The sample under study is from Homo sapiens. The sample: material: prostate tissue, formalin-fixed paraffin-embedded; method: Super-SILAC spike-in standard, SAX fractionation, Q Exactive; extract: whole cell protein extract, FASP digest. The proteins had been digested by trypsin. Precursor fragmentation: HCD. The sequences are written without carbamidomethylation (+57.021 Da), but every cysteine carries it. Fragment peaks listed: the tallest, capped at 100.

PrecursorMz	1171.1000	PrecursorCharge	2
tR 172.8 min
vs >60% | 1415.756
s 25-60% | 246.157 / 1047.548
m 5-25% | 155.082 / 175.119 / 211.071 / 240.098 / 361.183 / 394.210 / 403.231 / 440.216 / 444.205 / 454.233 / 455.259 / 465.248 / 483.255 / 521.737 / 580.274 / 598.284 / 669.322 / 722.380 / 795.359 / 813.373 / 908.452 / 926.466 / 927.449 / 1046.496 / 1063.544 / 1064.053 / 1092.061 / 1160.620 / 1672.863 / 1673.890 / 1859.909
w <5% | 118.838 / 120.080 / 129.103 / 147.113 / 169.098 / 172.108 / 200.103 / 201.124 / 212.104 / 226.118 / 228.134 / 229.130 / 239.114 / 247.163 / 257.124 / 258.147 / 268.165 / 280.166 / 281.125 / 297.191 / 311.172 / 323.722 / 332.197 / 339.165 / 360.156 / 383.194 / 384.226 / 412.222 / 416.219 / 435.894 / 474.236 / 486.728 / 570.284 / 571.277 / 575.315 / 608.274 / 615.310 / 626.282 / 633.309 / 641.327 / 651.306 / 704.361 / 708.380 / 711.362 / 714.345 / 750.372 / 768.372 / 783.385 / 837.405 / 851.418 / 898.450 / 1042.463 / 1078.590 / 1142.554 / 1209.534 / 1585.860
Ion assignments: 1415.756 is y13; 1047.548 is y9; 246.157 is y2; 926.466 is b11; 465.248 is b6-H2O; 908.452 is b11-H2O; 175.119 is y1; 361.183 is y3; 580.274 is b7-H2O; 598.284 is b7; 483.255 is b6; 1092.061 is y22 2+; 155.082 is internal-GP; 722.380 is y6; 669.322 is b8; 1160.620 is y10; 455.259 is a6; 795.359 is b10-H2O; 813.373 is b10; 383.194 is internal-PGLN[+0.9840]; 1585.860 is y15; 651.306 is b8-H2O; 268.165 is internal-PGL; 708.380 is y13 2+; 169.098 is internal-PA; 575.315 is y5; 851.418 is y7; 201.124 is internal-SL; 229.130 is y2-NH3; 641.327 is a8; 570.284 is a7; 212.104 is internal-GPG; 258.147 is internal-SGI; 120.080 is imm. F
Matches: {"ASGPGLN[+0.9840]ASGIPASLPVEFTIDAR": "99%"}
Modified residues: deamidation on N7
Mass error: -4.6 ppm
Bonds covered: 15 of 23
Protein match: Filamin-C (FLNC, Q14315)
Organism: Homo sapiens
Measured neutral mass: 2340.185 Da
Residues the ladder does not order: A1-S2, G3-L6, P12-S14, P16-V17, T20-I21